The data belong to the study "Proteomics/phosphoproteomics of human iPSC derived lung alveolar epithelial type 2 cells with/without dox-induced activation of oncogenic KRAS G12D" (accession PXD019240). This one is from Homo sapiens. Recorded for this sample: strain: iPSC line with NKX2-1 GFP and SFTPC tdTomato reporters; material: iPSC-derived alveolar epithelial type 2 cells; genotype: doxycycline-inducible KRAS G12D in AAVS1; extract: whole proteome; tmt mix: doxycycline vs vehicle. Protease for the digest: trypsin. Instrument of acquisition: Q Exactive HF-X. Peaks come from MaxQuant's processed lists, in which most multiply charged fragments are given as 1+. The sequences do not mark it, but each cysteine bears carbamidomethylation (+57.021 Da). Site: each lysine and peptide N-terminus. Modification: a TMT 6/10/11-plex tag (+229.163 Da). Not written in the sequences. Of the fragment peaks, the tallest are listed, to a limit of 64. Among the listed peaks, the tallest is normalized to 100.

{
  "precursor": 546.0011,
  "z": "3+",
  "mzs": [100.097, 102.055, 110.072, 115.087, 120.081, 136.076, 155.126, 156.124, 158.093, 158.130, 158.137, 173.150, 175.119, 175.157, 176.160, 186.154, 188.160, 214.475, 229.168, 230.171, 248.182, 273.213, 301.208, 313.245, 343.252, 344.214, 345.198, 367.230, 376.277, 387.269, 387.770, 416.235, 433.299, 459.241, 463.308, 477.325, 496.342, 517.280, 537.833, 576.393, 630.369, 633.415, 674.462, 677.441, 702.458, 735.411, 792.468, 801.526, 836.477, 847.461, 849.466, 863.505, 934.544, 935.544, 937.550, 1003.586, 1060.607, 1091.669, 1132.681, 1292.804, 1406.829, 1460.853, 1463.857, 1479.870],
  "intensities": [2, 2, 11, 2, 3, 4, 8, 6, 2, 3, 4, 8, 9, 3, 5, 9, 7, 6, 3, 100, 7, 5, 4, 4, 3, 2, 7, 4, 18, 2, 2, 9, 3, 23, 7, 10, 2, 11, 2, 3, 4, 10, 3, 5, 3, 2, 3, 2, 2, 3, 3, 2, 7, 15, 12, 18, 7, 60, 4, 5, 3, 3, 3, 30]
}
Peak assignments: 376.28 is y1 +K, 477.33 is y2 +T, 576.39 is y3 +V, 633.42 is y4 +G, 934.54 is y7 +VSD, 345.20 is b1 +D, 702.46 is b2 +K, 801.53 is b3 +V, 1003.59 is b5 +SD, 1060.61 is b6 +G, 674.46 is a2, 230.17 is cleaved tag
Peptide: DKVSDGVTK, 99%
Calculated mass: 1634.9812 Da
Intensity explained: 35%
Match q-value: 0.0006
Protein match: Microtubule-associated protein 2 (MAP2, P11137)
Protein's organism: Homo sapiens